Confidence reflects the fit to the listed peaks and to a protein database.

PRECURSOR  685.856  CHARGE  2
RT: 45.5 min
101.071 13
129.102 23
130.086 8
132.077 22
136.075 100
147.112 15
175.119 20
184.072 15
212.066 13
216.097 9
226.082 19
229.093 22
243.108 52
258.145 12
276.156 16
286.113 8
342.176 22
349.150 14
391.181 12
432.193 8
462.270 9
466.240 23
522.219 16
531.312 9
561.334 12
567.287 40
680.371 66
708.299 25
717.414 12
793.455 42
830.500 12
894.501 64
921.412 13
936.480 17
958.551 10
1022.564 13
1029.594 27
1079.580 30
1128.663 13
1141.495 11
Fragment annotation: 101.071 a2; 136.075 imm Y; 175.119 y1; 349.150 b4; 466.240 y4; 567.287 y5; 680.371 y6; 793.455 y7; 894.501 y8; 1022.564 y9; 1079.580 y10
Sequence: AGYGQTILTGYAR - 0.99
Chemical formula: C61H95N17O19 | Calculated monoisotopic mass: 1369.6990 Da | Bonds covered: 8 of 12 | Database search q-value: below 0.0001 | Protein match: Acetyl-CoA carboxylase, carboxyltransferase component (SAMN05192540_2610, A0A1H4QLB3) | Residues: 313-325 | Precursor neutral mass: 1369.697 Da
Likely interfering peptide: NQVAQLSVAIAEK [z=2] - 147.112 y1; 243.108 b2; 276.156 y2; 342.176 b3; 531.312 y5; 717.414 y7; 830.500 y8; 958.551 y9; 1029.594 y10; 1128.663 y11

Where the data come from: Sampled organism(s): Maribacter sp. MAR_2009_72. Sample conditions: strain: MAR_2009_72 (DSM 29384); material: cells; medium: HaHa_100V with 0.3 g/L casamino acids; treatment: galactose; dose: 2 g/L; time: harvest at OD600 0.25. Enzyme used for proteolysis: trypsin. Mass spectrometer Q Exactive HF, fragmentation HCD.